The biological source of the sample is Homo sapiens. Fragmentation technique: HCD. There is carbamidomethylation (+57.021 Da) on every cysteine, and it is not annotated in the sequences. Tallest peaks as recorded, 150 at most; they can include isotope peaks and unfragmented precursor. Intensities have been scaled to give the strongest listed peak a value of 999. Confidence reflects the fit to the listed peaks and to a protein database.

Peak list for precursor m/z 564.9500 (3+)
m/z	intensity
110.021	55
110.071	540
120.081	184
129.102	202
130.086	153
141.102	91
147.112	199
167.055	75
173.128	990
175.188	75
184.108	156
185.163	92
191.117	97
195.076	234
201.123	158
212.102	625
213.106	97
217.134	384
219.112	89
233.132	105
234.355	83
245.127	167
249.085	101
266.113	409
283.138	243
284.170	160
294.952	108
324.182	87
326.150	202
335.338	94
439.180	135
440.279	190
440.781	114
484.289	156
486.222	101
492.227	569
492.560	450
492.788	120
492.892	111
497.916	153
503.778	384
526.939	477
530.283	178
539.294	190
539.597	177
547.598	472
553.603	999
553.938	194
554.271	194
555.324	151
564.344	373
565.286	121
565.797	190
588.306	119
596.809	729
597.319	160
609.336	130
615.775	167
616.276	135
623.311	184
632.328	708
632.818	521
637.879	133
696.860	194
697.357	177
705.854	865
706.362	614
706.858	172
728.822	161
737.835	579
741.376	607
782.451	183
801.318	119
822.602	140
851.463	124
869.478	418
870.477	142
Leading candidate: NPAFADAHSNLASIHK
Confidence: 0.90
Modified residues: none
Monoisotopic mass: 1691.8380 Da
Precursor mass error: -5.8 ppm
Explained intensity: 56%
Source protein: UDP-N-acetylglucosamine--peptide N-acetylglucosaminyltransferase 110 kDa subunit (OGT, O15294)
Residues: 425-440
Neutral mass: 1691.828 Da
Fragment matches:
ion	m/z
y1	147.112
y2	284.170
y4	484.289
y5	555.324
y7	782.451
y8	869.478
y9^2	503.778
y10^2	539.294
y11^2	596.809
y12^2	632.328
y13^2	705.854
y14^2	741.376
y15^3	526.939
b2	212.102
b3	283.138
y1-H2O	129.102
y1-NH3	130.086
y8-H2O	851.463
y10-H2O^2	530.283
y12-H2O^2	623.311
y13-H2O^2	696.860
b2-NH3	195.076
b3-NH3	266.113
a2	184.108
internal SI-CO	173.128
internal AF-CO	191.117
internal SI	201.123
internal AF	219.112
Imm-H	110.071
Imm-F	120.081
b2 iso1	213.106
y13-H2O^2 iso1	697.357
y13^2 iso1	706.362
y13^2 iso2	706.858
y8 iso1	870.477